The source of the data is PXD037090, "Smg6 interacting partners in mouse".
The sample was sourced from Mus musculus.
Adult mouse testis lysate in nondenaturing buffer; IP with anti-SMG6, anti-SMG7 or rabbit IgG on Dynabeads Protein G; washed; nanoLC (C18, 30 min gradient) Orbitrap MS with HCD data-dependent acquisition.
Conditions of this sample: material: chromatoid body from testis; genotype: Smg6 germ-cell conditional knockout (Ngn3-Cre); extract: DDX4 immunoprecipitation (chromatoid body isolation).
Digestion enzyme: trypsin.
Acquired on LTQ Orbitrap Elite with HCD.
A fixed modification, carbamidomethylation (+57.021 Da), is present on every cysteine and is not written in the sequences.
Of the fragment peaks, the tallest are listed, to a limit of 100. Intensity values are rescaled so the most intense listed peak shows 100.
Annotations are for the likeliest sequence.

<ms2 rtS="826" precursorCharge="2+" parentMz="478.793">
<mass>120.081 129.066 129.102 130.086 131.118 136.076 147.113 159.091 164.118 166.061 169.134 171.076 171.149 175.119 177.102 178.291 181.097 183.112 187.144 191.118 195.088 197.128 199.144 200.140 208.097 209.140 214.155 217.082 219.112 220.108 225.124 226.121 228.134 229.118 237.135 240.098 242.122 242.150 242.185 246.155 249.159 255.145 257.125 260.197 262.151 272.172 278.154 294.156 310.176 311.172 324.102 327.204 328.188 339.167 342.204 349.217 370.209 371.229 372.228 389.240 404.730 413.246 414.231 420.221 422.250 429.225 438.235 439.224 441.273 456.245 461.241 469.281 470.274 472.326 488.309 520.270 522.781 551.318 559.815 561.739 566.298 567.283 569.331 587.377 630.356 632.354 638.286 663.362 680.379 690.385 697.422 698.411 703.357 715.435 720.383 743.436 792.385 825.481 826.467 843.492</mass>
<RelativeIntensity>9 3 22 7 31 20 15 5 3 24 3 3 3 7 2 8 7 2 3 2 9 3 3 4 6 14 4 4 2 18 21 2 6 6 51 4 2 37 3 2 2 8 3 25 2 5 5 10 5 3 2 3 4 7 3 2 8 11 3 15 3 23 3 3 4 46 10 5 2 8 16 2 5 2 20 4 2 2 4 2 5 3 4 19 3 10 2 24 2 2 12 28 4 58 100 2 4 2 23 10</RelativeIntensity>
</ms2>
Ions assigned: y1 +K at 147.113; y2 +L at 260.197; y3 +E at 389.240; y4 +V at 488.309; y5 +V at 587.377; y6 +Q at 715.435; y7 +Q at 843.492; y7^2+ at 422.250; b2 +LQ at 242.150; b3 +Q at 370.209; b4 +V at 469.281; y1-H2O at 129.102; y1-NH3 at 130.086; y2-H2O at 242.185; y3-H2O at 371.229; y6-H2O at 697.422; y6-NH3 at 698.411; y6-H2O^2+ at 349.217; y7-H2O at 825.481; y7-NH3 at 826.467; y7-H2O^2+ at 413.246; b2-NH3 at 225.124; b5-NH3 at 551.318; a2 at 214.155; VVE-H2O internal at 310.176; QVV internal at 327.204; VVE internal at 328.188; VEL internal at 342.204; VVEL internal at 441.273; QVVE internal at 456.245
Proposed peptide: LQQVVELK, very high
Modified residues: none
Molecular formula: C43H77N11O13
Monoisotopic mass: 955.5702 Da
Intensity explained: 40%
Backbone bonds with an ion: 7 of 7
Protein match: Piwi-like protein 2 (Piwil2, Q8CDG1)
Location: 283-290
Protein's organism: Mus musculus
Observed mass: 955.571 Da